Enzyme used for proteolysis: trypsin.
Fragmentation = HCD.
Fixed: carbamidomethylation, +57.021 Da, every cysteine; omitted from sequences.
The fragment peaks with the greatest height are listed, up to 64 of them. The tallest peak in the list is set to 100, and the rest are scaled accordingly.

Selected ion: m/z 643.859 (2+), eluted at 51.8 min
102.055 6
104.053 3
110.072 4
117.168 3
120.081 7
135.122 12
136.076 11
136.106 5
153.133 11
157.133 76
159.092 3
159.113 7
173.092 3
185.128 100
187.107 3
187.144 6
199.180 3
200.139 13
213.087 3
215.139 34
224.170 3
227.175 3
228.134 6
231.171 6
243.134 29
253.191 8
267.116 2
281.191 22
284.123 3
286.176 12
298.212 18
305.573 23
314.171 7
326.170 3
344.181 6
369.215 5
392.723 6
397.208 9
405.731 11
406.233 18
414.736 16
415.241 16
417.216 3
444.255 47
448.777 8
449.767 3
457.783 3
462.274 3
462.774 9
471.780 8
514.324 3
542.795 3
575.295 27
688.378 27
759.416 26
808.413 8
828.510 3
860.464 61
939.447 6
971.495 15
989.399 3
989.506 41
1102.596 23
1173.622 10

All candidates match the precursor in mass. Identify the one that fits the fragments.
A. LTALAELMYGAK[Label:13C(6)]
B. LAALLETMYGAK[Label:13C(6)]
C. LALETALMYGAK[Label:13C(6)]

LALETALMYGAK[Label:13C(6)] (C). In terms of matched b and y ions, the counts are 9 for A, 8 for B and 13 for C.

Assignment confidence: 0.99
Peaks accounted for: immonium E 102.055, immonium M 104.053, y1-H2O 135.122, immonium Y 136.076, y1-NH3 136.106, y1 153.133, a2 157.133, int(TA) 173.092, b2 185.128, int(LE-CO) 215.139, y2 224.170, int(LE) 243.134, y3 281.191, int(TAL) 286.176, b3 298.212, int(ALE) 314.171, int(LET-H2O) 326.170, int(LET) 344.181, int(TALM) 417.216, y4 444.255, y10-H2O++ 542.795, y5 575.295, y6 688.378, y7 759.416, y8 860.464, y9-H2O 971.495, y9 989.506, y10 1102.596, y11 1173.622